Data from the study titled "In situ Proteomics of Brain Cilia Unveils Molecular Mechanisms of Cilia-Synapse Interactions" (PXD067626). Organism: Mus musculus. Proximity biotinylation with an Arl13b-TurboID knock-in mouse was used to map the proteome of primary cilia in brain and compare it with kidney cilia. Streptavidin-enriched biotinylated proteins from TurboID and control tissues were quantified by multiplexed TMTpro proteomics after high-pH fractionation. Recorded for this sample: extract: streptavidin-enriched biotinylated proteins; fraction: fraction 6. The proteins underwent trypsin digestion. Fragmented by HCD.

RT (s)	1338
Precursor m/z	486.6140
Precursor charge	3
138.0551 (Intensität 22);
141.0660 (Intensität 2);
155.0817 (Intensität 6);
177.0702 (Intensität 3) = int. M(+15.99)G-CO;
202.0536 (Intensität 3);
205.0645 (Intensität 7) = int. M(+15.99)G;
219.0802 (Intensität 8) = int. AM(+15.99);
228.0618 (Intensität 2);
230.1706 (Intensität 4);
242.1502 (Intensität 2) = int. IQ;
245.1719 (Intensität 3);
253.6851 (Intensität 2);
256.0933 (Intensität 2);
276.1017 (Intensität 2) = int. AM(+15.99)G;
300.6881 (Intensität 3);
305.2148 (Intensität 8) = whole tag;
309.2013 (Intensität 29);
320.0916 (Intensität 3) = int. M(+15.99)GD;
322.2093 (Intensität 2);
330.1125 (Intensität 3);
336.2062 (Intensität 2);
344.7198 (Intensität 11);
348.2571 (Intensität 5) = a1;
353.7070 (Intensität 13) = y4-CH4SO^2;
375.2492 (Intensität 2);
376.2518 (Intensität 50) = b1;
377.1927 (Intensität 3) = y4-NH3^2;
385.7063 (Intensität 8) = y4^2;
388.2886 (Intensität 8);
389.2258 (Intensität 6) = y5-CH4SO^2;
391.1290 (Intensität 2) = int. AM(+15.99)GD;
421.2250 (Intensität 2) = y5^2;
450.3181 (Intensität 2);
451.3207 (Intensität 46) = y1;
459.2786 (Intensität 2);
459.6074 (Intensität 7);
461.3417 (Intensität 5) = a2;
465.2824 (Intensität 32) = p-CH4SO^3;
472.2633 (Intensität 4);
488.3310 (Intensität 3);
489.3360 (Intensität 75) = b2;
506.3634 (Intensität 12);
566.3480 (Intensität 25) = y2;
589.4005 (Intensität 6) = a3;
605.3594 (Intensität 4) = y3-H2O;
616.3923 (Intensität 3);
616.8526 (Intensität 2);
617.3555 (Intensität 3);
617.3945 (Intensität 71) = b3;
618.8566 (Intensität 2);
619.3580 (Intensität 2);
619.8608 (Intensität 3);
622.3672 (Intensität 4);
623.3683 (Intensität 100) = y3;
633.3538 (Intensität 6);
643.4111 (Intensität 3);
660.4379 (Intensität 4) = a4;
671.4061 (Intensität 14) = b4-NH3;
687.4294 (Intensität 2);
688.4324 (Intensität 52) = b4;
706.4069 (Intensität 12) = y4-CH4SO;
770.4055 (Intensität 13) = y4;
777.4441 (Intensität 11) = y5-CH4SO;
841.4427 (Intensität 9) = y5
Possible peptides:
  (+304.21)-AIQAM(+15.99)GDK(+304.21): 99%
Modified residues: a TMTpro tag on the N-terminus, oxidation on M5 and a TMTpro tag on K8
Intensity explained: 78%
Cleavages seen: 7 of 7
Organism: Mus musculus
Precursor neutral mass: 1456.820 Da
Residues whose order the peaks leave open: none